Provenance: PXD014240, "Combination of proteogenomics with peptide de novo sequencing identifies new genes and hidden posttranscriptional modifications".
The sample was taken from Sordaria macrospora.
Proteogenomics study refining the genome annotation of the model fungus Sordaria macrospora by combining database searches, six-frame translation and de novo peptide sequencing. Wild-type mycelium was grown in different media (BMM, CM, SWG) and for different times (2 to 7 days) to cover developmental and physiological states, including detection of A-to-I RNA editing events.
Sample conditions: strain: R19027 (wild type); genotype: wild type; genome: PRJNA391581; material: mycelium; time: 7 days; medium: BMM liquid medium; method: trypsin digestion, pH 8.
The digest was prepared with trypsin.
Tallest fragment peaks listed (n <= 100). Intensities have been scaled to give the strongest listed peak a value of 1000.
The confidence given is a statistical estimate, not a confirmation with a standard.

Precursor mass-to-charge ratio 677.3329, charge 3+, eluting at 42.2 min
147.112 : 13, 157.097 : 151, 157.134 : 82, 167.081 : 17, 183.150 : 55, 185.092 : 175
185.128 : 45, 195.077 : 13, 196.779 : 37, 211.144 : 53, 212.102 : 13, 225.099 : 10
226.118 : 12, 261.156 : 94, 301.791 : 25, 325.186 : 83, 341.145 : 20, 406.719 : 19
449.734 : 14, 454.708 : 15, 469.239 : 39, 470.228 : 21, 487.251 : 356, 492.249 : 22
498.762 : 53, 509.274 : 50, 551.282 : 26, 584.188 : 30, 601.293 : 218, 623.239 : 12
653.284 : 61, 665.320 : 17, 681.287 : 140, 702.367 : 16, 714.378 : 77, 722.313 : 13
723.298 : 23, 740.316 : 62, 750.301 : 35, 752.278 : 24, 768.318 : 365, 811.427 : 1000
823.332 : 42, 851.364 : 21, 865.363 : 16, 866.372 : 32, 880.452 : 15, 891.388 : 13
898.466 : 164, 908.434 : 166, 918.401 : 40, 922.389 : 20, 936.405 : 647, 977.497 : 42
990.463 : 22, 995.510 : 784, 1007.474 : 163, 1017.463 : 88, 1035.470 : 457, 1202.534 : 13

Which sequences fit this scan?
ALEDDHSPAVPSPLNPENK
Chance of being right: 0.99

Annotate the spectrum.
147.112: y1
261.156: y2
487.251: y4
601.293: y5
714.378: y6
811.427: y7
898.466: y8
449.734: y8++
995.510: y9
185.128: b2
681.287: b6
341.145: b6++
768.318: b7
865.363: b8
936.405: b9
1035.470: b10
469.239: y4-H2O
470.228: y4-NH3
880.452: y8-H2O
977.497: y9-H2O
750.301: b7-H2O
918.401: b9-H2O
1017.463: b10-H2O
157.134: a2
653.284: a6
740.316: a7
1007.474: a10
157.097: internal-SP-CO
167.081: internal-SP-H2O
183.150: internal-PL-CO
185.092: internal-SP
211.144: internal-PL
212.102: internal-NP
225.099: internal-HS
325.186: internal-PLN
509.274: internal-PSPLN
551.282: internal-PLNPE
665.320: internal-PLNPEN

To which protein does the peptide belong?
B30.2/SPRY domain-containing protein (SMACR_07055, A0A8S8ZB98), residues 26 to 44.

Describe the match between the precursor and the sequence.
The expected m/z is 677.3324, making the error +0.8 ppm.

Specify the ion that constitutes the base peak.
You are looking at y7 at m/z 811.427, which corresponds to the last 7 residues (PLNPENK), charge 1+.